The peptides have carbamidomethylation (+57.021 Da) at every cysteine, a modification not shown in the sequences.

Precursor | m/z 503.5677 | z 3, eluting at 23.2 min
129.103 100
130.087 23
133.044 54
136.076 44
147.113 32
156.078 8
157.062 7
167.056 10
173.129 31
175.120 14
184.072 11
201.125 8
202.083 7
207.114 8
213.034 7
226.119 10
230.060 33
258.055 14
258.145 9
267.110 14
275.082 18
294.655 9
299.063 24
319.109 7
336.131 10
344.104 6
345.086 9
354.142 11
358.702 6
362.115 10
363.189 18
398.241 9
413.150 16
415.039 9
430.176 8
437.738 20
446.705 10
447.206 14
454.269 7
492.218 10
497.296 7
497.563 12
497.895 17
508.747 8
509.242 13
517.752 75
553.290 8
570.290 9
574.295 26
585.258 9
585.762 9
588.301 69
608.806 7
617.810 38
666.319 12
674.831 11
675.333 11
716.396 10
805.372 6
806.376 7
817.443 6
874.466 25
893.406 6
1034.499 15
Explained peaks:
ion	m/z
y1 +K	147.11
y3 +SE	363.19
y5 +PQ	588.30
y5++	294.66
y6 +K	716.40
y6++	358.70
y7 +T	817.44
y8 +G	874.47
y8++	437.74
y9 +C	1034.50
y9++	517.75
y10++ +L	574.30
y11++ +S	617.81
y12++ +N	674.83
b2 +CN	275.08
b3 +S	362.12
y1-H2O	129.10
y1-NH3	130.09
y2-H2O	258.15
y5-H2O	570.29
y9-H2O++	508.75
y9-NH3++	509.24
y11-H2O++	608.81
y12-NH3++	666.32
b2-NH3	258.06
b3-H2O	344.10
b3-NH3	345.09
a1	133.04
p-H2O+++	497.56
p-NH3+++	497.90
int. SL-CO	173.13
int. NS-H2O	184.07
int. SL	201.13
int. NS	202.08
int. PQ	226.12
int. CGT	319.11
int. CGTK	447.21
y12++ isotope	675.33
Peptide matches: {"CNSLCGTKPQSEK": "very strong"}
Calculated monoisotopic mass: 1507.6759 Da; Precursor mass error: +3.5 ppm; Matched intensity: 71%; Cleavages seen: 10 of 12; Order taken from the database: P9-Q10, S11-E12

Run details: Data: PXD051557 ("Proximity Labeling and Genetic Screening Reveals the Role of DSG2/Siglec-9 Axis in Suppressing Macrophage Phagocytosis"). The biological material was derived from Homo sapiens. The study seeks cell-surface ligands of the immunosuppressive receptor Siglec-9 on A375 melanoma cells by APEX2 proximity labeling with a dimeric Siglec-9–APEX2–Fc bait, compared with a sialic acid-binding-deficient mutant bait, followed by streptavidin enrichment and label-free proteomics. Hits were cross-checked with CRISPR knockout screening, identifying DSG2 as a key ligand. The sample: strain: A375 melanoma cell line; material: cells; extract: streptavidin enrichment of biotinylated proteins. Digestion was done with trypsin. Run on Q Exactive, fragmented with HCD.